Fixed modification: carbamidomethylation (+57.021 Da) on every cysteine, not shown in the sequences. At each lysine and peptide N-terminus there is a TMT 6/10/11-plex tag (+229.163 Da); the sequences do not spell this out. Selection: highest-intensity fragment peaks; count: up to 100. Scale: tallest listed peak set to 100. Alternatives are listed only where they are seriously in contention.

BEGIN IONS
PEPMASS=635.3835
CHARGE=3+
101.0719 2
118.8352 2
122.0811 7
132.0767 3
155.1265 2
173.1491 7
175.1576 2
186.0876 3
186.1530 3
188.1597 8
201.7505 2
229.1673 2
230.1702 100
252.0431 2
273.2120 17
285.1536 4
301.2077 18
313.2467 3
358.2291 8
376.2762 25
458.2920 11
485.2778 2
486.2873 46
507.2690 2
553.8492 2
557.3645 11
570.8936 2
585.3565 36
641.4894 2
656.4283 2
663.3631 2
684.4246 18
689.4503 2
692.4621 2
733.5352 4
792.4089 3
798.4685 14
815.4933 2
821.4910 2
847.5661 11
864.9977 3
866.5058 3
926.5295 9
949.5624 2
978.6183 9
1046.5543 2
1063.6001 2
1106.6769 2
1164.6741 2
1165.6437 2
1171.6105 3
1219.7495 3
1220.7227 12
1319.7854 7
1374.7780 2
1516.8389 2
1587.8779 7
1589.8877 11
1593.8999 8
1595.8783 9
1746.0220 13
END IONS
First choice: AGQVVNQMNKK
Probability: 99%
Molecular formula: C74[13C]12H149N20[15N]3O22S
Monoisotopic mass: 1903.1282 Da
Error: +0.3 ppm
Share of listed intensity explained: 71%
Bonds covered: 9 of 10
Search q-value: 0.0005
Protein: BMP-2-inducible protein kinase (BMP2K, Q9NSY1)
Taxon: Homo sapiens
Neutral mass: 1903.129 Da
Labelled peaks:
- 230.1702: tag ion
- 486.2873: b3
- 585.3565: b4
- 376.2762: y1
- 684.4246: b5
- 301.2077: b1
- 273.2120: a1
- 798.4685: b6
- 1220.7227: y6
- 557.3645: a4
- 458.2920: a3
- 978.6183: y4
- 926.5295: b7
- 358.2291: b2
- 1319.7854: y7
- 285.1536: int(GQV)
- 733.5352: y2
- 186.0876: int(GQ)
- 1171.6105: b9
- 656.4283: a5
- 1106.6769: y5
- 101.0719: imm(Q)

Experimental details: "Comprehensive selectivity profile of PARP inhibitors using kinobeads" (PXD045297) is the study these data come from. This one is from Homo sapiens. Conditions of this sample: material: lysate mix of HEK293, K-562, HepG2 cells and placenta; method: kinobeads pull-down, TMT labelled. The protease used was trypsin.